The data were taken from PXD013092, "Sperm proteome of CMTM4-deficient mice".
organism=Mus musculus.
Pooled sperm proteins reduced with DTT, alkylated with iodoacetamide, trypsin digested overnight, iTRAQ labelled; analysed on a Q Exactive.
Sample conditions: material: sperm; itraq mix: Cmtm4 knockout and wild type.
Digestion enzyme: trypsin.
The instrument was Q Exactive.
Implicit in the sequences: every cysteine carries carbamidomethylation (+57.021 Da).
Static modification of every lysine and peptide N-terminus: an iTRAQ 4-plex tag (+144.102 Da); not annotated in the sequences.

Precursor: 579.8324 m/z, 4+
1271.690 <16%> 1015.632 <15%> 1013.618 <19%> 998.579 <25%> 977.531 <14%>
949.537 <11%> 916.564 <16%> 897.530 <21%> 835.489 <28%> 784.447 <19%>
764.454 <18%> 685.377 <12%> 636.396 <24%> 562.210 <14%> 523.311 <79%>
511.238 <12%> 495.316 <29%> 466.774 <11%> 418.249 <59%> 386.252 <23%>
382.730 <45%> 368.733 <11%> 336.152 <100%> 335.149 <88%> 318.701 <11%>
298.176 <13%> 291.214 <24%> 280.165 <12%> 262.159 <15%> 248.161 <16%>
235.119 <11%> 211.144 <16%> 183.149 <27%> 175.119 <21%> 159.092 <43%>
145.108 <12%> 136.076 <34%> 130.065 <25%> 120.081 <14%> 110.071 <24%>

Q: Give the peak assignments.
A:
685.38,y5
784.45,y6
897.53,y7
998.58,y8
1271.69,y10
386.25,b2
523.31,b3
262.16,b3^2+
636.40,b4
318.70,b4^2+
764.45,b5
382.73,b5^2+
835.49,b6
418.25,b6^2+
466.77,b7^2+
495.32,a3
183.15,internal PL-CO
211.14,internal PL
235.12,internal PH
280.17,internal PLS-H2O
298.18,internal PLS
110.07,immonium H
136.08,immonium Y
159.09,immonium W
145.11,intact tag

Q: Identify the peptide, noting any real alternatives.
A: LQHIQAPLSWTLVRPHIY
Match confidence: 0.99

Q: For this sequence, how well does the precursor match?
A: Referenced to the computed m/z of 579.8329, the error is -0.8 ppm.

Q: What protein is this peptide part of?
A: Methyltransferase like 7A1 (Tmt1a, Q8C6B0), residues 222 to 239.

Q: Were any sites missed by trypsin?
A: No, none.